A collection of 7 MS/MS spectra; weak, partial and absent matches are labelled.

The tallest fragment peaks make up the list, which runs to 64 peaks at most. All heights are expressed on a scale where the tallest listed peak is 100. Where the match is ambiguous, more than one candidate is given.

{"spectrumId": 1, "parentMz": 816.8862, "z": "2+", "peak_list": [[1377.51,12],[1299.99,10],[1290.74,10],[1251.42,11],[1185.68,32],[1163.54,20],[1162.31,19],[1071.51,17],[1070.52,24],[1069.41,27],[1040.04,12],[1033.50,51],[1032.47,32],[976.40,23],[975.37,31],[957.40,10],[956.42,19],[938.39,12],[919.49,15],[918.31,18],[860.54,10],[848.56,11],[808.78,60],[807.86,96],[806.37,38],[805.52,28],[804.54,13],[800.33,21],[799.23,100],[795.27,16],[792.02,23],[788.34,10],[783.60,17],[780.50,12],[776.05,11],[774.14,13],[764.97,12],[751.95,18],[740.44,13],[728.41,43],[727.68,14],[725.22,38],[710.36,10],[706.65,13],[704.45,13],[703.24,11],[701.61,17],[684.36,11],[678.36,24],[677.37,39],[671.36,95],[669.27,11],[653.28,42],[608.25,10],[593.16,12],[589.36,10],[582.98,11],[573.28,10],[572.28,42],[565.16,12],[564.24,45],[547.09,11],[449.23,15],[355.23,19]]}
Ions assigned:
449.23	y3
564.24	y4
677.37	y5
805.52	y6
918.31	y7
975.37	y8
1032.47	y9
1290.74	y11
1377.51	y12
725.22	y13^2+
956.42	b10
1069.41	b11
547.09	y4-17
788.34	y6-17
938.39	b10-18
807.86	precursor-18^2+
565.16	y4 isotope
957.40	b10 isotope
976.40	y8 isotope
Leading candidate: LAASEEGGLQIDC[Carbamidomethyl]NR, 99%
Modified residues: carbamidomethylation on C13
Explained intensity: 32%
Bond coverage: 10 of 14

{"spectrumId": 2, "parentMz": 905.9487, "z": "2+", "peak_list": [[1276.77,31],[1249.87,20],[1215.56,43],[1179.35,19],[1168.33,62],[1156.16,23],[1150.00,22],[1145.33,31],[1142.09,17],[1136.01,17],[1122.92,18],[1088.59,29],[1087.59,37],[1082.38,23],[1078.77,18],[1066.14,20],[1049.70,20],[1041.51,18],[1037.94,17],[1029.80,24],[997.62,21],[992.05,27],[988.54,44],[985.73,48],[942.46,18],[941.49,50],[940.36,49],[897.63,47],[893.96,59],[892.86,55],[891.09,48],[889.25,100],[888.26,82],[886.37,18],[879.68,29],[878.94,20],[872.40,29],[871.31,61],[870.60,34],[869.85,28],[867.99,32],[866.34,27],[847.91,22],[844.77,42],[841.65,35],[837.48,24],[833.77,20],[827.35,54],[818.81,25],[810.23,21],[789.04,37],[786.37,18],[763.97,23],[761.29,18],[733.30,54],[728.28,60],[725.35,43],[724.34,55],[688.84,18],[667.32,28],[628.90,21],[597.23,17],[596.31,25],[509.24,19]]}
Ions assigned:
509.24	y5
596.31	y6
667.32	y7
724.34	y8
871.31	y9
728.28	b7
827.35	b8
940.36	b9
1087.59	b10
1215.56	b12
872.40	y9 isotope
1088.59	b10 isotope
Leading candidate: [Acetyl]-ADDAVDVVIFGASGFTGK, 90%
Modified residues: acetylation on the N-terminus
Explained intensity: 23%
Bond coverage: 7 of 17
Protein match: Saccharopine dehydrogenase NADP binding domain-containing protein (KP509_19G051700, A0A8T2SK55)

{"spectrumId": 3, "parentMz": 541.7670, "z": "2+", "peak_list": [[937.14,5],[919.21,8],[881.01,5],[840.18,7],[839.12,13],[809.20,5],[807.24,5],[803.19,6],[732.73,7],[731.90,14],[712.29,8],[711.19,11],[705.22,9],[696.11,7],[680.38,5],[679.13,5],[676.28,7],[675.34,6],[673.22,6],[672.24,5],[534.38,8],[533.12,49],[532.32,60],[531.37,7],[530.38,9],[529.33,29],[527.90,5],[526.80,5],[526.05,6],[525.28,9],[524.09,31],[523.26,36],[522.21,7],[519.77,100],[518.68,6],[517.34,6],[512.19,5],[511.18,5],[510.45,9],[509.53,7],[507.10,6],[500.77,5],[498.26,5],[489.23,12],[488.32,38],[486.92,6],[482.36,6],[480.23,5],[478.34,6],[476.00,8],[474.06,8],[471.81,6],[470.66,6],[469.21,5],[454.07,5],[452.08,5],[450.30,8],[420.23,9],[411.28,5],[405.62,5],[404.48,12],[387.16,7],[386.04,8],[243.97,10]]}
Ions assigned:
523.26	y4
711.19	y6
839.12	y7
420.23	y7^2+
243.97	b2
919.21	b8-17
532.32	precursor-18^2+
840.18	y7 isotope
Leading candidate: GWQSTFQTK, 45%; or GSKNTSSASSR picked at isotope +1, 10%; or other, 45%
More than one sequence is compatible with the scan.

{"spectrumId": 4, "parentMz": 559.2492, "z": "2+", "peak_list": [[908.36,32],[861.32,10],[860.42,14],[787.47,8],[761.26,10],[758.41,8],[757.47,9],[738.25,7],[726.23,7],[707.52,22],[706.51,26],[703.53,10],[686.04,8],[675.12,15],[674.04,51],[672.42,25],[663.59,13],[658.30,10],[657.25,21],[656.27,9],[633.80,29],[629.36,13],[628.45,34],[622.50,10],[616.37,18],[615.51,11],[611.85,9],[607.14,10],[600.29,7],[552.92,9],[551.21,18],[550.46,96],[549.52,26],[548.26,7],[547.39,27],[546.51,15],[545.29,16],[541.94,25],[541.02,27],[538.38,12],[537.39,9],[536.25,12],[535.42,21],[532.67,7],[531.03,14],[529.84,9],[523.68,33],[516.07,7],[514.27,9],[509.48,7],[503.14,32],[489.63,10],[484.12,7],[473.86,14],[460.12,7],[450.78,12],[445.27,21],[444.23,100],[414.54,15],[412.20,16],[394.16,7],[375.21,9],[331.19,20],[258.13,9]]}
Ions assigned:
444.23	y4
706.51	y6
412.20	b4
674.04	b6
394.16	b4-18
656.27	b6-18
657.25	b6-17
550.46	precursor-18^2+
445.27	y4 isotope
658.30	b6-17 isotope
675.12	b6 isotope
Leading candidate: [Gln->pyro-Glu]-QADNFDPTAR, 60%; or other, 40%

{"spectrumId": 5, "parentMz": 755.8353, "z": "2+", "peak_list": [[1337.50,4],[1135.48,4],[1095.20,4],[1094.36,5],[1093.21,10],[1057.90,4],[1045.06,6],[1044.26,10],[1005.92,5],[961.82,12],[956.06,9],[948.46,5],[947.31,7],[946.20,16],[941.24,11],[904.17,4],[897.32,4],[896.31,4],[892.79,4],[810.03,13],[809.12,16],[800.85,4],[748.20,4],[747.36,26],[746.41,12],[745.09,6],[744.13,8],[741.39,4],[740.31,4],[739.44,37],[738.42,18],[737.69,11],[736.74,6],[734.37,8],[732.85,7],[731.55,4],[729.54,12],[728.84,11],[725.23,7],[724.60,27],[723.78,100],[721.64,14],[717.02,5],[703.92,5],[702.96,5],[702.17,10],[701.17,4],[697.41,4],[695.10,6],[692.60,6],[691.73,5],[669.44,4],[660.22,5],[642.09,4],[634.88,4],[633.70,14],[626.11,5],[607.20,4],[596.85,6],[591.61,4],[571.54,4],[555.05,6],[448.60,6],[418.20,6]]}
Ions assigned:
809.12	y7
946.20	y8
1093.21	y9
702.17	b5
1044.26	b9
746.41	precursor-18^2+
947.31	y8 isotope
1045.06	b9 isotope
1094.36	y9 isotope
Leading candidate: [Acetyl]-M[Oxidation]EVFHGPSTYER, 90%
Modified residues: acetylation on the N-terminus and oxidation on M1
Explained intensity: 15%
Bond coverage: 4 of 11
Protein match: Sulfite oxidase (KP509_32G069200, A0A8T2QUE8)

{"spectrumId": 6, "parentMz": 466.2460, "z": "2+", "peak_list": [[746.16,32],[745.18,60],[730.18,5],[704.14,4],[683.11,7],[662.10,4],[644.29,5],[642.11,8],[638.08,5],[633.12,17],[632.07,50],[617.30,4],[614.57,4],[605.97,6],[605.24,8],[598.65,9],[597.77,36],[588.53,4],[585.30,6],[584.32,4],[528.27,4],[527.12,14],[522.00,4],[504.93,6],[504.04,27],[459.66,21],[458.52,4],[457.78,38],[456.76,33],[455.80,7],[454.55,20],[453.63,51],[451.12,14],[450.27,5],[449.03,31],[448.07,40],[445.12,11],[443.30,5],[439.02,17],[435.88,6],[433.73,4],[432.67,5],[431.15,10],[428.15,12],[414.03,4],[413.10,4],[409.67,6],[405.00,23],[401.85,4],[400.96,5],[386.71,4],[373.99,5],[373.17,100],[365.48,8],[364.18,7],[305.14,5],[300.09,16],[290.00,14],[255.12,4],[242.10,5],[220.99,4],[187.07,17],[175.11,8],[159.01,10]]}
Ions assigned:
175.11	y1
290.00	y2
405.00	y3
504.04	y4
632.07	y5
745.18	y6
373.17	y6^2+
187.07	b2
300.09	b3
428.15	b4
527.12	b5
642.11	b6
159.01	a2
456.76	precursor-18^2+
504.93	y4 isotope
528.27	b5 isotope
633.12	y5 isotope
746.16	y6 isotope
Leading candidate: SVIQVDDR, 99%
Modified residues: none
Explained intensity: 49%
Bond coverage: 6 of 7
Protein match: Mitochondrial carnitine/acylcarnitine carrier-like protein (KP509_30G033000, A0A8T2R3E1)

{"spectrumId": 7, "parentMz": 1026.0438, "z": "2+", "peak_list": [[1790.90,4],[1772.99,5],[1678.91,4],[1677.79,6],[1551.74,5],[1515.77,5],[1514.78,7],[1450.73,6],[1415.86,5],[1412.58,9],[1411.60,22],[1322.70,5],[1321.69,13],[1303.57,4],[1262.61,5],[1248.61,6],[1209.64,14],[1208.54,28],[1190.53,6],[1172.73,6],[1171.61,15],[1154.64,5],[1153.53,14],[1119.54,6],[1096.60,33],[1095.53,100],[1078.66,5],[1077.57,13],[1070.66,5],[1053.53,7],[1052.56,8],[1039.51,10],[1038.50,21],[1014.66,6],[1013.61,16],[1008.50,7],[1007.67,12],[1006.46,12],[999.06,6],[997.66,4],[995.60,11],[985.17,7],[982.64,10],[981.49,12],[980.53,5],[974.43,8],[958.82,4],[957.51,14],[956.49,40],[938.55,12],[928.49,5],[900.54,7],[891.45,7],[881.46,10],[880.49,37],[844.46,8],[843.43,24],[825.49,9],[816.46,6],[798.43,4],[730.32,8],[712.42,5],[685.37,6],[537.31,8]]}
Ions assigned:
537.31	y4
880.49	y7
981.49	y8
1038.50	y9
1095.53	y10
1208.54	y11
1321.69	y12
1450.73	y13
1551.74	y14
730.32	b7
843.43	b8
956.49	b9
1013.61	b10
1070.66	b11
1171.61	b12
1514.78	b15
1677.79	b16
1790.90	b17
1077.57	y10-18
1190.53	y11-18
712.42	b7-18
825.49	b8-18
938.55	b9-18
995.60	b10-18
1052.56	b11-18
1153.53	b12-18
1772.99	b17-18
928.49	a9
844.46	b8 isotope
881.46	y7 isotope
957.51	b9 isotope
1014.66	b10 isotope
1039.51	y9 isotope
1078.66	y10-18 isotope
1096.60	y10 isotope
1154.64	b12-18 isotope
1172.73	b12 isotope
1209.64	y11 isotope
1322.70	y12 isotope
1515.77	b15 isotope
1678.91	b16 isotope
Leading candidate: IASDITELIGGTPM[Oxidation]VYLNK, 99%
Modified residues: oxidation on M14
Explained intensity: 77%
Bond coverage: 11 of 18
Protein match: Cysteine synthase (KP509_02G017000, A0A8T2VBN8)

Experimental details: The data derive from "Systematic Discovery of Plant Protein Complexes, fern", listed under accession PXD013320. Source organism: Ceratopteris richardii. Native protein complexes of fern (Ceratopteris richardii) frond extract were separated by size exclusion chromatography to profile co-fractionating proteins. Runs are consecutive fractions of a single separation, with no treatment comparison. Digestion: trypsin. MS instrument: Orbitrap Fusion. Low-resolution MS/MS; allow 0.5 m/z on fragment masses.